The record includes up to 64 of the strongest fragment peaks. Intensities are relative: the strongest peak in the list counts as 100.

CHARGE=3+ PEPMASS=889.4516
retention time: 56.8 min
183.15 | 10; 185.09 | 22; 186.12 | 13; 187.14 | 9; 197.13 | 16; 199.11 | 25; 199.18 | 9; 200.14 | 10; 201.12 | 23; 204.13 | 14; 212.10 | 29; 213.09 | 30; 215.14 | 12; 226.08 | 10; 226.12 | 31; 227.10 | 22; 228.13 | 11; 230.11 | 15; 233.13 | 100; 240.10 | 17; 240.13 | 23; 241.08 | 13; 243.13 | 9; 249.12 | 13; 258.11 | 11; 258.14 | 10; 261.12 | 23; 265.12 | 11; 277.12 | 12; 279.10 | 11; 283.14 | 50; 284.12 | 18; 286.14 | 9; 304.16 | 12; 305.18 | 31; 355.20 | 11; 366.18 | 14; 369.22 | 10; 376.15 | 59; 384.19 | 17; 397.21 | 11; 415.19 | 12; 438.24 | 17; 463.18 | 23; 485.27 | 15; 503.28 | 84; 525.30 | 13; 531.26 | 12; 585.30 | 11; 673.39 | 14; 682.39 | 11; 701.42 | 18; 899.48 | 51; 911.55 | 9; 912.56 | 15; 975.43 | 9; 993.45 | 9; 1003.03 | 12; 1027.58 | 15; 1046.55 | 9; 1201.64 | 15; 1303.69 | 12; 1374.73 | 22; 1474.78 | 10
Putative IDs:
1) SLPYDSPGQTFVAFEKPEGLPTTGK (confidence 90%)
Mods: none
Calculated mass: 2665.3275 Da
Intensity explained: 40%
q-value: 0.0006
Neutral mass: 2665.333 Da
Stretches of unproven order: S1-L2, P3-V12, F14-E15, P17-E18, G19-L20, P21-T22, G24-K25
Assigned peaks: 204.13 [y2], 305.18 [y3], 503.28 [y5], 673.39 [y7], 899.48 [y9], 1027.58 [y10], 1303.69 [y12], 1374.73 [y13], 201.12 [b2], 186.12 [y2-H2O], 485.27 [y5-H2O], 283.14 [PGQ internal], 284.12 [PEG internal], 355.20 [EKP internal], 376.15 [PYD internal], 384.19 [PGQT internal], 397.21 [PEGL internal], 463.18 [PYDS internal], 531.26 [PGQTF internal]

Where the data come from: The protein sample was treated with trypsin for digestion. Precursor fragmentation: HCD.